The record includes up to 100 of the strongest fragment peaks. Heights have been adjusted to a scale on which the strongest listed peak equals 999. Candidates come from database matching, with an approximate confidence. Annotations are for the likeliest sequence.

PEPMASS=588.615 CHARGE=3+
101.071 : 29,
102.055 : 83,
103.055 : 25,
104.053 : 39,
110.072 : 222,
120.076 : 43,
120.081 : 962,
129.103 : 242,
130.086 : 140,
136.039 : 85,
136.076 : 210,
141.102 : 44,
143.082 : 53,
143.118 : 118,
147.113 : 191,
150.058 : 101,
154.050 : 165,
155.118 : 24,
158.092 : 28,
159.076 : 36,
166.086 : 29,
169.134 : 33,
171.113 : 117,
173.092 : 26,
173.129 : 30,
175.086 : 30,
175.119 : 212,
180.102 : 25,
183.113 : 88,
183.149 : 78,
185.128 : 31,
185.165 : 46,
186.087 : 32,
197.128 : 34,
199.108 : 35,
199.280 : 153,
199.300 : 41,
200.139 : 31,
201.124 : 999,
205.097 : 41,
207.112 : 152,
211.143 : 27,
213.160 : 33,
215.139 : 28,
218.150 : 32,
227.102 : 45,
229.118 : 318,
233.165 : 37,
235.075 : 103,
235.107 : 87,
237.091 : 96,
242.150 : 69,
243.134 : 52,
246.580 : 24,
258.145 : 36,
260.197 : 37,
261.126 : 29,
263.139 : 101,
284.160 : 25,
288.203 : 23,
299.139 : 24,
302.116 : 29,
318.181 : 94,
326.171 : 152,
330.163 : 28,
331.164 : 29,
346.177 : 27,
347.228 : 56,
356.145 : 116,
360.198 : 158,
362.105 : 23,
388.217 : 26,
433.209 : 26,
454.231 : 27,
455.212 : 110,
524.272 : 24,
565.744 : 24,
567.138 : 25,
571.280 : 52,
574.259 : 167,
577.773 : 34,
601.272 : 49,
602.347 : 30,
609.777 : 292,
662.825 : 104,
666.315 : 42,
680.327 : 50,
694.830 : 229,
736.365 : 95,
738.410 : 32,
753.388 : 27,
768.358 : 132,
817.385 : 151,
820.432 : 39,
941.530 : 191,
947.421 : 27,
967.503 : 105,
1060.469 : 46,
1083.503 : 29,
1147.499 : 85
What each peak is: a2 201.124; F immonium 120.081; b2 229.118; y11^2 609.777; y1-H2O 129.103; y13^2 694.830; H immonium 110.072; y1 147.113; y10^2 574.259; y7 817.385; y1-NH3 130.086; y14^2 768.358; int GL-CO 143.118; int GL 171.113; y13-CH4SO^2 662.825; int SM(ox) 235.075; y14-CH4SO^2 736.365; int LFG 318.181; y10 1147.499; E immonium 102.055; int GLA 242.150; y6 680.327; y11-NH3^2 601.272; y9 1060.469; y12^2 666.315; int FG 205.097; M immonium 104.053; int AS 159.076; y11-CH4SO^2 577.773; y2 218.150; y2-H2O 200.139; int LA 185.128; y10-CH4SO 1083.503; y7-CH4SO 753.388; b4 433.209; y4-CH4SO 388.217; y10-NH3^2 565.744
Candidate: DLFGLASNEHDLSM(ox)AK, firm
Mods: oxidation on M14
Formula: C75H118N20O27S
Share of listed intensity explained: 59%
Observed mass: 1762.823 Da
Residues the ladder does not order: D1-L2, N8-E9, D11-M14

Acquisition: The sample material stems from Homo sapiens. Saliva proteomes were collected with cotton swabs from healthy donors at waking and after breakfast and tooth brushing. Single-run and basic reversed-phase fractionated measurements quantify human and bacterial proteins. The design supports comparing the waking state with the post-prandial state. Experimental condition: material: saliva; clinical group: healthy; fraction: 1. The proteins had been digested by trypsin. Fragmentation technique: HCD.